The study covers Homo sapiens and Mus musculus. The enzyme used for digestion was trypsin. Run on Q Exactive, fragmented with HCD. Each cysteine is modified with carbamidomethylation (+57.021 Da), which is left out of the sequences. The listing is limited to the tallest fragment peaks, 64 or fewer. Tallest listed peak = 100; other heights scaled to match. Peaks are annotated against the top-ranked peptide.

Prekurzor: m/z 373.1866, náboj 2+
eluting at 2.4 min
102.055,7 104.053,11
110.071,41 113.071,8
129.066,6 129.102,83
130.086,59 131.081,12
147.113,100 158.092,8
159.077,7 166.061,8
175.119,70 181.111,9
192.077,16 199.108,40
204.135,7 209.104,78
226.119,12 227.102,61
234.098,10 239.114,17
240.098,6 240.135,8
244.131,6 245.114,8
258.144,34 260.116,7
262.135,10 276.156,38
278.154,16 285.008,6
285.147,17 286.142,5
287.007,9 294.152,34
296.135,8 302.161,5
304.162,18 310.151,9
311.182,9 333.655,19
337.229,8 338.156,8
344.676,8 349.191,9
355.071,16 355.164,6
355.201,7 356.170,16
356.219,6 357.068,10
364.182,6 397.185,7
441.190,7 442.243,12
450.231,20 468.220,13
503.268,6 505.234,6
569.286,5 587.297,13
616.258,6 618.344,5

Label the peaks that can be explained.
147.11: y(1)
278.15: y(2)
349.19: y(3)
587.30: y(5)
294.15: y(5)(2+)
344.68: y(6)(2+)
159.08: b(2)
296.14: b(3)
397.19: b(4)
468.22: b(5)
129.10: y(1)-H2O
130.09: y(1)-NH3
569.29: y(5)-H2O
285.15: y(5)-H2O(2+)
131.08: a(2)
364.18: precursor-H2O(2+)
310.15: internal-HTA
441.19: internal-HTAM
104.05: M immonium
110.07: H immonium

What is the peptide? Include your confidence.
{"GTHTAMK": 0.99}

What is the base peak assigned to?
m/z 147.113 is assigned as y(1), that is, the last residue (K), charge 1+.

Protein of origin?
Electron transfer flavoprotein-ubiquinone oxidoreductase, mitochondrial (ETFDH, Q16134, Homo sapiens), residues 399 to 405; the same sequence is also encoded elsewhere (other genes: 1).

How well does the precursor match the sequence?
The calculated m/z equals 373.1867; accordingly, the error equals -0.3 ppm.

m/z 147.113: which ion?
Ion: y(1). m/z: 147.113. Corresponds to the last residue (K), charge 1+.